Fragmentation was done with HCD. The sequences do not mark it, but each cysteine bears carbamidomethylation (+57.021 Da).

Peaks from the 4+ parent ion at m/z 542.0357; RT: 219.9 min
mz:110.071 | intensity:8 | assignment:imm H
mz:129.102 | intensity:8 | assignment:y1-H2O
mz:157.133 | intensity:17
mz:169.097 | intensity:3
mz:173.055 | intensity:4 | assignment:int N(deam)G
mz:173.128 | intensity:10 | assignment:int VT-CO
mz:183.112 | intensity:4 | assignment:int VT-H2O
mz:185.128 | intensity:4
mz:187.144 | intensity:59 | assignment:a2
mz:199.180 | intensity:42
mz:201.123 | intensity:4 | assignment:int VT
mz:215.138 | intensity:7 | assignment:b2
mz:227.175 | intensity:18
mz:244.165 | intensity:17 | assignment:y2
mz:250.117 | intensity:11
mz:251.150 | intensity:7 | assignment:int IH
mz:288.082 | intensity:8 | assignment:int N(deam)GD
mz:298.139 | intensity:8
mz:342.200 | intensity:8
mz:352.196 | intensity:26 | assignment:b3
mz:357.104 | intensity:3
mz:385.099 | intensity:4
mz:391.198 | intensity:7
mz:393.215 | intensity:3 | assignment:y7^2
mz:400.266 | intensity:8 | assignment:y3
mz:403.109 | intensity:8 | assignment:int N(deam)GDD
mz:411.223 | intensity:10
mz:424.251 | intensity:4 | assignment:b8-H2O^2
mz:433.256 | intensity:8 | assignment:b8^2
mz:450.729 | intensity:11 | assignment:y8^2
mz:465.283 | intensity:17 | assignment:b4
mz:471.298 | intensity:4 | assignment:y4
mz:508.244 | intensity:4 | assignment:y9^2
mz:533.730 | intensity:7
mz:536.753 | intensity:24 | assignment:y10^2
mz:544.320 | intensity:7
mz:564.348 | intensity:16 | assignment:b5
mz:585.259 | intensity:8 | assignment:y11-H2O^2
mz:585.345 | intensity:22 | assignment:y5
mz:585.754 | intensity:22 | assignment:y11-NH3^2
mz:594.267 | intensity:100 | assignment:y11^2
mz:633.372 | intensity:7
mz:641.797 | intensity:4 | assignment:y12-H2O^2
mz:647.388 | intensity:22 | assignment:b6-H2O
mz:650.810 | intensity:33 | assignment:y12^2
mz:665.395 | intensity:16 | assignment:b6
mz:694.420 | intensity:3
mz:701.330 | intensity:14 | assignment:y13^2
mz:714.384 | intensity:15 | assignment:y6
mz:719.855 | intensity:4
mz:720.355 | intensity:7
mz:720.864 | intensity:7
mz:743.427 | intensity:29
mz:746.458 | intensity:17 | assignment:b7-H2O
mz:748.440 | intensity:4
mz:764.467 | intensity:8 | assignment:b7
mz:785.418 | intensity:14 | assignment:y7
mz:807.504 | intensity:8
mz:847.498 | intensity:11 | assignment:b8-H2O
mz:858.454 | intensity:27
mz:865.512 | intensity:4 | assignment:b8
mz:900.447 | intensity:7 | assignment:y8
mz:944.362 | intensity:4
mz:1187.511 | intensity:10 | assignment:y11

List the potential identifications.
TIHIVTVTIN(deam)GDDAENARPK, probability 99%